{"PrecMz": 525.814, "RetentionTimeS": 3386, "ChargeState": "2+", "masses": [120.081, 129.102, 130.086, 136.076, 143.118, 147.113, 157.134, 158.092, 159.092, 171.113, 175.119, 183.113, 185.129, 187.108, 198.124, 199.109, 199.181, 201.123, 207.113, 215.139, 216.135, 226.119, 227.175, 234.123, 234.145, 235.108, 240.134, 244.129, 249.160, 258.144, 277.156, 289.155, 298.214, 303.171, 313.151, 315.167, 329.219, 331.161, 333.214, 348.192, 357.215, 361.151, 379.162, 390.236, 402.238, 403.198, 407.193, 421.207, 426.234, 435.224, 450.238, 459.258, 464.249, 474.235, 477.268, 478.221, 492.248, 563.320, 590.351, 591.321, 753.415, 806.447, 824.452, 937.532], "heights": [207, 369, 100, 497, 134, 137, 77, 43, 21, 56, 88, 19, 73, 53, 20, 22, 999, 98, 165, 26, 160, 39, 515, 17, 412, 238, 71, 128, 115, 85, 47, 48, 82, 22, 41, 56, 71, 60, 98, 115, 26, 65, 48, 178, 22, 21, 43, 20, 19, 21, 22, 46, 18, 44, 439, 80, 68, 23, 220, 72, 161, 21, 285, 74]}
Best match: ILAYISGVSK (99%)
PTMs: none
Elemental formula: C49H83N11O14
Calculated monoisotopic mass: 1049.6121 Da
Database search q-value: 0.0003
Neutral mass: 1049.613 Da
Annotation: y1-H2O (129.102) | y1-NH3 (130.086) | Imm-Y (136.076) | y1 (147.113) | internal LA-CO (157.134) | internal IS-H2O (183.113) | internal LA (185.129) | internal VS (187.108) | a2 (199.181) | internal IS (201.123) | internal AY-CO (207.113) | y2-H2O (216.135) | internal SGV-H2O (226.119) | b2 (227.175) | y2 (234.145) | internal AY (235.108) | internal ISG-H2O (240.134) | internal SGV (244.129) | internal YI-CO (249.160) | internal ISG (258.144) | internal YI (277.156) | b3 (298.214) | internal SGVS (331.161) | y3 (333.214) | internal LAY (348.192) | internal ISGV (357.215) | y4 (390.236) | internal YISG (421.207) | internal AYIS (435.224) | y5-H2O (459.258) | y5 (477.268) | y6 (590.351) | y7 (753.415) | y8-H2O (806.447) | y8 (824.452) | y9 (937.532)

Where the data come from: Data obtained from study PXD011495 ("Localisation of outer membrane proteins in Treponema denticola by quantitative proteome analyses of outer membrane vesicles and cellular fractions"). The biological material was derived from Treponema denticola ATCC 35405. Proteins were cut into peptides with trypsin. MS/MS on Q Exactive, fragmentation by HCD.